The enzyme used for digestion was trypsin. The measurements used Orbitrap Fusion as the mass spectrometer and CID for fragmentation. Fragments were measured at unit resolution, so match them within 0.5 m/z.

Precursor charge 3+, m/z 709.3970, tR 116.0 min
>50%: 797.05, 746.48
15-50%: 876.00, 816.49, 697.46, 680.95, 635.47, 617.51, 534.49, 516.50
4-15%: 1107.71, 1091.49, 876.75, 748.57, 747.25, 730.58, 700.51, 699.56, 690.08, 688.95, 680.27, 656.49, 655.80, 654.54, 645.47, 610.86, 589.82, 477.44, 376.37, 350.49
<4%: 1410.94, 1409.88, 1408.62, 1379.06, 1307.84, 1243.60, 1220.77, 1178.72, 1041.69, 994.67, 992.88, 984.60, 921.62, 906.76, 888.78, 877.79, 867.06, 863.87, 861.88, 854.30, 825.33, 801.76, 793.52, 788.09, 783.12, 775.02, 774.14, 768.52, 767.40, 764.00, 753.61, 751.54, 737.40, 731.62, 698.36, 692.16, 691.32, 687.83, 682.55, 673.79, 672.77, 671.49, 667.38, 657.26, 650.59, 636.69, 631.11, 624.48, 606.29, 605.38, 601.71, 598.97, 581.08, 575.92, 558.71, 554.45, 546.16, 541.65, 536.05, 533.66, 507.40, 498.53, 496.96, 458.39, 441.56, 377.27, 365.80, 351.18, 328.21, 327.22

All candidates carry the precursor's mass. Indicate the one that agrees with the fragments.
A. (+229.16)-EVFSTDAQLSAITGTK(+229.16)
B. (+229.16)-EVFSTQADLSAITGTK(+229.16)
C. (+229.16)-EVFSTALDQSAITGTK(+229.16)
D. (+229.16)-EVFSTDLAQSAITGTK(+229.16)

The answer is B. Per candidate, the matched b and y ions number 15 for A, 17 for B, 14 for C and 14 for D.

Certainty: 99%
Ions assigned:
- 376.37: y1
- 377.27: y1+i
- 477.44: y2
- 516.50: y3-H2O
- 534.49: y3
- 554.45: b8(2+)
- 610.86: b9(2+)
- 617.51: y4-H2O
- 635.47: y4
- 645.47: b10-H2O(2+)
- 654.54: b10(2+)
- 667.38: y11(2+)
- 680.95: b11-H2O(2+)
- 690.08: b11(2+)
- 730.58: y5-H2O
- 731.62: y5-H2O+i
- 746.48: b12(2+)
- 748.57: y5
- 788.09: b13-H2O(2+)
- 793.52: b5
- 797.05: b13(2+)
- 816.49: b14-H2O(2+)
- 867.06: b15-H2O(2+)
- 876.00: b15(2+)
- 906.76: y7
- 921.62: b6
- 1107.71: b8
- 1220.77: b9